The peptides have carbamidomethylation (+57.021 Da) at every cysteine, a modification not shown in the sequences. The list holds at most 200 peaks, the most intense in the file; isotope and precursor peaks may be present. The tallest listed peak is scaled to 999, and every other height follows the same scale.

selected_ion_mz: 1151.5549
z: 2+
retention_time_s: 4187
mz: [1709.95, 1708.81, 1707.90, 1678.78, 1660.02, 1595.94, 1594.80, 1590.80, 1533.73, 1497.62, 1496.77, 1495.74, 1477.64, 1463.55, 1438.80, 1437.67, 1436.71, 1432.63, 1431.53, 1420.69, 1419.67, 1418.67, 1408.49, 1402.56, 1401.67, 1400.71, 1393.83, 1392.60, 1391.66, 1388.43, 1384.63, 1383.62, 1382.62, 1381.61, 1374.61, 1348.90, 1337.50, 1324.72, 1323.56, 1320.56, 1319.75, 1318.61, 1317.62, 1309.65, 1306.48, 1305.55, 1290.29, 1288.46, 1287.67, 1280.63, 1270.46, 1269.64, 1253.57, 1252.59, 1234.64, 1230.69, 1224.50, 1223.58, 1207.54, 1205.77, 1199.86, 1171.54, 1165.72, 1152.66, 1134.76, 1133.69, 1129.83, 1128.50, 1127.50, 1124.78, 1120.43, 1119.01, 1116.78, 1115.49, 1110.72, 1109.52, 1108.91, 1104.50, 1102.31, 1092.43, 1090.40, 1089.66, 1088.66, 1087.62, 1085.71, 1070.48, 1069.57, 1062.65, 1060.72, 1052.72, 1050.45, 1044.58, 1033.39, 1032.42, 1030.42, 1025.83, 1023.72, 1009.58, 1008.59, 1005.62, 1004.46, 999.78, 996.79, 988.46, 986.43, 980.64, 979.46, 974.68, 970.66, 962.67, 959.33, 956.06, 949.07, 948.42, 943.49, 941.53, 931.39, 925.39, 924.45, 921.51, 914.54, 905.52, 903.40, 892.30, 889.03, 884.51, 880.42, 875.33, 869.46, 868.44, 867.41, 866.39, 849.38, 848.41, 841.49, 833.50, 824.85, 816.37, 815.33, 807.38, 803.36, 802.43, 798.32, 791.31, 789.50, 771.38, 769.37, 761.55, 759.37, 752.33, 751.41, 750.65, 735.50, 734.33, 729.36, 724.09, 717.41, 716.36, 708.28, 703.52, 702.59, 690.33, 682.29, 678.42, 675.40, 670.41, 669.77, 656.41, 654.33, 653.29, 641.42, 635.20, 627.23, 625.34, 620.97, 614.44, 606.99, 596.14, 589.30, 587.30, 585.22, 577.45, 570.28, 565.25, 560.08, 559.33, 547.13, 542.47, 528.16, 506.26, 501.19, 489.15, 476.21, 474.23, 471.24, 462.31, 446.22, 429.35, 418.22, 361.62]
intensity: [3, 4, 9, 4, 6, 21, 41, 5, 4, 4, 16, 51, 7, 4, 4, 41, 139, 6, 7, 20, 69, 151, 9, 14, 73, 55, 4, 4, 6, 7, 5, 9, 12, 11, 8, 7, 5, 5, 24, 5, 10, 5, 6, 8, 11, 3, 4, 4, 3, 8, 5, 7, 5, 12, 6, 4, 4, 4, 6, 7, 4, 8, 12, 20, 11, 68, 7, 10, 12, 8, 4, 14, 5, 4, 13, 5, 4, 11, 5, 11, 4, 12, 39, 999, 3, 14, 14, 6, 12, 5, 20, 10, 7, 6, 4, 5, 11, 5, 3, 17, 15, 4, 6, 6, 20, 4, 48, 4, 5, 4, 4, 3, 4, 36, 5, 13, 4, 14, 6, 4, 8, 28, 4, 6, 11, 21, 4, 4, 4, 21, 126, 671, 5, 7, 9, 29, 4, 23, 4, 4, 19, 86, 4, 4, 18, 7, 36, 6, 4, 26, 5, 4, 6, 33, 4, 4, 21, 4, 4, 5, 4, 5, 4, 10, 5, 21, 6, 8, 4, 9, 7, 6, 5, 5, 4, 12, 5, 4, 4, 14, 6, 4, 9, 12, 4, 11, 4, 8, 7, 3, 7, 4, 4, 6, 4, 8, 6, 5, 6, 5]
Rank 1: YQTTTIVNTDDAIPGSGM[Oxidation]FVR
Assignment confidence: high
Modified residues: oxidation on M18
Formula: C99H156N26O35S
Share of listed intensity explained: 34%
Bond coverage: 6 of 20
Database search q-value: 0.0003
Protein match: Uncharacterized protein YtfJ (ytfJ, P39187)
Protein positions: 94-114
Residues whose order the peaks leave open: Y1-I6, N8-D11, G15-R21
Matched peaks: y7 (769.37), y8 (866.39), y9 (979.46), y10 (1050.45), y14 (1495.74), y15 (1594.80), b12 (1323.56), b13 (1436.71), y7-NH3 (752.33), b13-H2O (1418.67), y8 iso1 (867.41), y9 iso1 (980.64), b12 iso1 (1324.72), b13 iso1 (1437.67), y14 iso1 (1496.77), y15 iso1 (1595.94)

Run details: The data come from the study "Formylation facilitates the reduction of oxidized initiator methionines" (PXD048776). The sample is from Escherichia coli. The study asks how formylation or acetylation of initiator methionines affects their oxidation and their enzymatic reduction by methionine sulfoxide reductases. These two runs appear to be in vitro assays of a formylated MobB N-terminal substrate reduced by MsrA or by MsrB. Sample conditions: method: C18 nanoLC, Orbitrap Fusion Lumos, positive mode, DDA CID. Protein digestion was performed with trypsin. Peptides were fragmented with CID. Low-resolution MS/MS; allow 0.5 m/z on fragment masses.